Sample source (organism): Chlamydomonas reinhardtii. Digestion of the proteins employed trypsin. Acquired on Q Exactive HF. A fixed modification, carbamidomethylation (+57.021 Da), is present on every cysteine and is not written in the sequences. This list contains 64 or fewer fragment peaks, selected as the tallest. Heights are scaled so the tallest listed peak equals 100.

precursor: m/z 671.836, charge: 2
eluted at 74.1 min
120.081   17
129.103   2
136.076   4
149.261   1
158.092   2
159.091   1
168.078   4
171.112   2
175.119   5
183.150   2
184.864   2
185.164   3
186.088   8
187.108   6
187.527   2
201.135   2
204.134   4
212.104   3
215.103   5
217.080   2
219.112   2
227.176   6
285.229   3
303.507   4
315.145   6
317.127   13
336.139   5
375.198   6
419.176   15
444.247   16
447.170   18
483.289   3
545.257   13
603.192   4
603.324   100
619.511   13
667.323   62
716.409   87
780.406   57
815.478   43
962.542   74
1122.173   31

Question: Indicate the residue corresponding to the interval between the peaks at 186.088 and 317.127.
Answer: The interval measures 131.039 and matches methionine (M), residue mass 131.040.

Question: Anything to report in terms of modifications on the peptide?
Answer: Yes, report oxidation on M9.

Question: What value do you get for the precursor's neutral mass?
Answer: A neutral mass of 1341.657 Da follows from (m/z − 1.00728) × 2.

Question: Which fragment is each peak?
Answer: {"y1": 175.119, "y5": 667.323, "y6": 780.406, "b2": 186.088, "b3": 317.127, "y5-CH4SO": 603.324, "y6-CH4SO": 716.409, "y7-CH4SO": 815.478, "y8-CH4SO": 962.542, "b2-H2O": 168.078, "b4-NH3": 447.170, "b5-H2O": 545.257, "a2": 158.092, "GMF internal": 336.139, "imm. F": 120.081}

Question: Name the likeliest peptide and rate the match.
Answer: QGMFVLPFM[Oxidation]TR
ID confidence: confident
Close rivals: n/a

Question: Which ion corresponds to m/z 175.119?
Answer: m/z 175.119 is y1: the last residue (R), charge 1+.

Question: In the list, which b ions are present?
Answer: b2 and b3.

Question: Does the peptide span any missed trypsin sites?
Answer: Missed cleavages: none.